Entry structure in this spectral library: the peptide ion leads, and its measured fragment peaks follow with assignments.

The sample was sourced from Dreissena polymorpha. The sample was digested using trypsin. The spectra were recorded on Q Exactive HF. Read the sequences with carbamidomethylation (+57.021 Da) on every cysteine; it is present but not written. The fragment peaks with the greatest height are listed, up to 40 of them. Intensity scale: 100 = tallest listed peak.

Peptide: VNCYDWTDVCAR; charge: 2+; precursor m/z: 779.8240
110.071   19 / 120.081   15 / 127.086   37 / 129.102   51 / 132.078   13
133.043   46 [imm. C(cam)] / 136.075   28 [imm. Y] / 147.113   15 / 155.081   52 / 159.091   52 [imm. W]
169.097   14 / 175.119   40 [y1] / 183.149   12 / 197.092   15 [b2-NH3] / 214.118   37 [b2]
240.171   26 / 244.165   33 / 268.165   64 / 274.119   12 / 275.079   19 [internal NC]
283.140   19 / 296.105   29 / 353.253   25 / 374.149   30 [b3] / 401.177   12
406.185   21 [y3] / 439.128   26 [internal CYD] / 505.254   54 [y4] / 560.316   24 / 620.281   36 [y5]
721.328   71 [y6] / 803.398   14 / 907.407   84 [y7] / 917.443   40 / 1022.434   86 [y8]
1080.504   100 / 1179.571   95 / 1185.490   47 [y9] / 1292.657   25 / 1345.527   25 [y10]
ID confidence: very strong

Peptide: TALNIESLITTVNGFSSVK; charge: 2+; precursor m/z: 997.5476
145.097   18 [a2] / 173.092   39 [b2] / 200.139   21 [internal LN-CO] / 228.134   49 [internal LN] / 241.154   11
245.128   17 / 286.176   21 [b3] / 299.171   12 [internal ALN] / 333.213   9 [y3] / 355.197   17
357.176   9 [internal NIE] / 382.208   13 [b4-H2O] / 383.191   13 [b4-NH3] / 392.196   13 / 400.219   44 [b4]
420.245   24 [y4] / 425.241   9 / 468.282   20 / 485.310   9 [a5] / 496.278   17 [b5-NH3]
513.303   23 [b5] / 567.317   9 [y5] / 624.334   30 [y6] / 694.343   9 / 711.370   8 [b7-H2O]
738.378   46 [y7] / 824.451   9 [b8-H2O] / 837.448   25 [y8] / 938.495   39 [y9] / 1022.524   8 [y10-NH3]
1039.541   100 [y10] / 1107.582   12 / 1152.626   76 [y11] / 1173.104   13 / 1265.709   25 [y12]
1352.743   47 [y13] / 1463.777   10 [y14-H2O] / 1481.786   56 [y14] / 1503.774   19 / 1594.867   13 [y15]
ID confidence: very strong

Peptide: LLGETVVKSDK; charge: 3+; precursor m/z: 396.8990
84.045   13 [imm. E-H2O] / 84.081   36 [imm. K-NH3] / 86.097   100 [imm. L/I] / 102.055   20 [imm. E] / 104.053   2
110.071   10 / 120.081   19 / 127.087   3 / 129.102   35 [y1-H2O] / 130.086   10 [y1-NH3]
136.075   7 / 141.065   8 / 143.118   2 [internal LG-CO] / 147.113   17 [y1] / 159.076   7 [internal GE-CO]
171.113   6 [internal LG] / 173.128   8 [internal TV-CO] / 175.119   14 / 187.071   12 [internal GE] / 197.127   2
199.181   15 [a2] / 200.139   6 / 201.122   3 [internal TV] / 218.149   7 / 228.170   3 [internal VK]
239.971   3 / 270.107   5 [internal GET-H2O] / 288.120   3 [internal GET] / 341.144   2 / 349.171   8 [y3]
358.172   3 / 387.674   3 / 388.730   3 [y7++] / 444.242   3 [y8-H2O++] / 477.266   4 [y4]
576.336   13 [y5] / 675.397   5 [y6] / 678.355   2 / 776.442   7 [y7] / 962.507   3 [y9]
ID confidence: very strong

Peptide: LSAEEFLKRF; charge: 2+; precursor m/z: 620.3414
86.097   100 [imm. L/I] / 102.055   8 [imm. E] / 110.072   8 / 120.081   32 [imm. F] / 127.087   6
129.103   26 / 131.082   8 [internal SA-CO] / 136.076   17 / 147.113   7 / 157.133   8
159.076   11 [internal SA] / 173.129   23 [a2] / 175.119   14 / 183.113   23 [b2-H2O] / 185.129   6
199.180   16 / 201.088   12 [internal AE] / 201.123   20 [b2] / 213.343   8 / 227.175   8
254.150   18 [b3-H2O] / 255.145   7 / 272.172   11 / 322.187   12 [y2] / 334.198   7
450.283   11 [y3] / 456.292   7 / 475.758   11 [y7-H2O++] / 484.761   8 [y7++] / 520.281   15 [y8++]
563.368   18 [y4] / 563.799   27 [y9++] / 570.340   10 / 667.394   11 / 710.434   31 [y5]
821.451   7 / 839.480   33 [y6] / 968.523   23 [y7] / 1039.561   29 [y8] / 1126.583   26 [y9]
ID confidence: very strong

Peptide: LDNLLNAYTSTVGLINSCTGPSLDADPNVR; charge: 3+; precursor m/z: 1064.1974
228.134   6 [internal NL] / 229.119   4 [b2] / 244.166   4 / 343.161   13 [b3] / 370.107   5
411.222   2 / 428.248   5 [a4] / 441.142   9 / 456.243   9 [b4] / 468.257   2 [y4-NH3]
485.283   100 [y4] / 542.274   4 [y10++] / 600.305   6 [y5] / 666.343   5 [b6-NH3] / 671.350   15 [y6]
737.376   6 [b7-NH3] / 754.405   5 [b7] / 786.374   21 [y7] / 899.457   8 [y8] / 917.472   2 [b8]
955.458   4 / 969.467   2 [y9-NH3] / 986.486   6 [y9] / 992.517   8 / 1083.545   25 [y10]
1105.596   2 / 1106.599   4 / 1133.557   2 / 1140.565   25 [y11] / 1142.558   6
1190.577   2 / 1233.596   2 / 1241.611   16 [y12] / 1274.602   4 / 1401.651   8 [y13]
1476.755   2 / 1488.670   9 [y14] / 1602.732   13 [y15] / 1603.707   8 / 1715.794   4 [y16]
ID confidence: very strong

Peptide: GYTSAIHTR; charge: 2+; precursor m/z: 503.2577
70.066   17 / 72.081   11 / 74.061   12 [imm. T] / 84.045   5 / 84.081   36
86.097   26 [imm. L/I] / 87.056   18 / 88.040   14 / 104.053   11 / 110.072   17 [imm. H]
129.102   47 / 130.087   16 / 136.076   58 [imm. Y] / 143.081   9 / 147.113   16
157.061   11 / 159.091   20 / 167.055   15 / 171.076   12 / 174.087   17
175.119   18 [y1] / 193.097   100 [a2] / 202.082   10 / 213.139   10 / 213.163   6
221.092   27 [b2] / 276.166   13 [y2] / 291.165   12 / 299.061   30 / 342.693   9 [y6++]
396.197   8 [y3-NH3] / 413.225   29 [y3] / 415.036   8 / 526.309   21 [y4] / 597.346   24 [y5]
672.374   13 / 684.379   44 [y6] / 785.426   37 [y7] / 786.418   9 / 803.422   13
ID confidence: very strong